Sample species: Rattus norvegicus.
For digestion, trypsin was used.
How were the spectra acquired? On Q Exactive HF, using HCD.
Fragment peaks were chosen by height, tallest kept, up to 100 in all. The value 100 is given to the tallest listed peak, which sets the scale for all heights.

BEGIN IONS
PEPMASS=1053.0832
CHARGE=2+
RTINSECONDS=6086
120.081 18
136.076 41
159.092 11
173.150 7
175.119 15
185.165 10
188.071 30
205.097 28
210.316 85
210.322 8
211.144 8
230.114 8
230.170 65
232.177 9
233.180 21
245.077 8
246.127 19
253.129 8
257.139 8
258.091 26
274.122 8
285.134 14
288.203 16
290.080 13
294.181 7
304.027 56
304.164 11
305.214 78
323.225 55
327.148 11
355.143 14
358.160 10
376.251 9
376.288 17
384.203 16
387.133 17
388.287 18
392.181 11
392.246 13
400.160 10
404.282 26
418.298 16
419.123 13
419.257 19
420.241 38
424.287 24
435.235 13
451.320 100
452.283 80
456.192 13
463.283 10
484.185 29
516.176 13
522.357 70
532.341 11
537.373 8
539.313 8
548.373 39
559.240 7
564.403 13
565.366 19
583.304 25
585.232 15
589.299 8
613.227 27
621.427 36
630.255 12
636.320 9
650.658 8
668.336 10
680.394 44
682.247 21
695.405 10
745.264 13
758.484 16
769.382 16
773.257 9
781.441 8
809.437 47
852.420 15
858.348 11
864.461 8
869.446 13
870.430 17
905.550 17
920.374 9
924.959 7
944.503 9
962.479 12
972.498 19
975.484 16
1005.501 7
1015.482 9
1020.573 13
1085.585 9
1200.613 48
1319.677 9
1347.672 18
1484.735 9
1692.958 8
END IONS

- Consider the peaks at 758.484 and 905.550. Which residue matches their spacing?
  A residue mass of 147.068, that of phenylalanine (F), matches the observed gap of 147.066.

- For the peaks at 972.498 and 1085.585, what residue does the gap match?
  The gap is 113.087, which matches leucine or isoleucine (L/I), residue mass 113.084.

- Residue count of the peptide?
  Number of residues: 12.

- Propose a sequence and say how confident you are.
  1. (+304.21)-FLDEYLDFHVAK(+304.21), 99%

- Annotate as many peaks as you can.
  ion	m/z
imm. F	120.08
imm. Y	136.08
intact tag	305.21
int(LDE)	358.16
int(FHV)	384.20
int(YLD)	392.18
int(DFH)	400.16
a(1)	424.29
y(1)	451.32
b(1)	452.28
y(2)	522.36
a(2)	537.37
b(2)	565.37
y(3)	621.43
b(3)	680.39
y(4)	758.48
a(4)	781.44
b(4)	809.44
y(5)	905.55
a(5)	944.50
b(5)	972.50
y(6)	1020.57
b(6)	1085.59
b(7)	1200.61
a(8)	1319.68
b(8)	1347.67
b(9)	1484.74

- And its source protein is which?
  Microsomal glutathione S-transferase 2 (Mgst2, A6JV75), residues 130 to 141 (not unique: other genes encoding it, 1).

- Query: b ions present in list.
  b1, b2, b3, b4, b5, b6, b7, b8 and b9.